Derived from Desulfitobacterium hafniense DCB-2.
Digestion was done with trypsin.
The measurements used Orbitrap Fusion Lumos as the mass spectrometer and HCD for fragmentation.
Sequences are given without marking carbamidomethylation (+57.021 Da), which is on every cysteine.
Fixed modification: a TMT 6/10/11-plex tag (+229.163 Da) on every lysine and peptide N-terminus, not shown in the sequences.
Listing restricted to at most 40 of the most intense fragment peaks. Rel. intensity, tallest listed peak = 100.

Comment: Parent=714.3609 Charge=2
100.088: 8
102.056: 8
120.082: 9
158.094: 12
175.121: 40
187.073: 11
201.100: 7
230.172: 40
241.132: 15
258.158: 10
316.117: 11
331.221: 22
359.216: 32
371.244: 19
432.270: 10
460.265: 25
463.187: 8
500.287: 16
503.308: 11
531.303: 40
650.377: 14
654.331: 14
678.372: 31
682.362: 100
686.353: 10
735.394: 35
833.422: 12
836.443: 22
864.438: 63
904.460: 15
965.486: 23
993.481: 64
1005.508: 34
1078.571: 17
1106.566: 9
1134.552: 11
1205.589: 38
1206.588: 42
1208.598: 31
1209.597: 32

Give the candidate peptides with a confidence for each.
  ETAFGEEIM(+15.99)R, 0.99

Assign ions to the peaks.
682.362 -> prec-CH4SO²⁺ | 993.481 -> b7 | 864.438 -> b6 | 230.172 -> intact tag | 175.121 -> y1 | 531.303 -> b3 | 735.394 -> b5 | 1005.508 -> y9-CH4SO | 359.216 -> b1 | 678.372 -> b4 | 460.265 -> b2 | 965.486 -> a7 | 331.221 -> a1 | 836.443 -> a6 | 371.244 -> y3-CH4SO | 1078.571 -> a8 | 500.287 -> y4-CH4SO | 904.460 -> y8-CH4SO | 650.377 -> a4 | 158.094 -> y1-NH3 | 833.422 -> y7-CH4SO | 187.073 -> internal GE | 503.308 -> a3 | 316.117 -> internal GEE | 686.353 -> y6-CH4SO | 258.158 -> y2-CH4SO | 432.270 -> a2 | 120.082 -> imm(F) | 1106.566 -> b8 | 102.056 -> imm(E) | 463.187 -> internal FGEE

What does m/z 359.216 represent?
m/z 359.216 is due to b1, that is, the first residue (E), charge 1+.

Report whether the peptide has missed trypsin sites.
No site was missed.

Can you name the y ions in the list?
y1.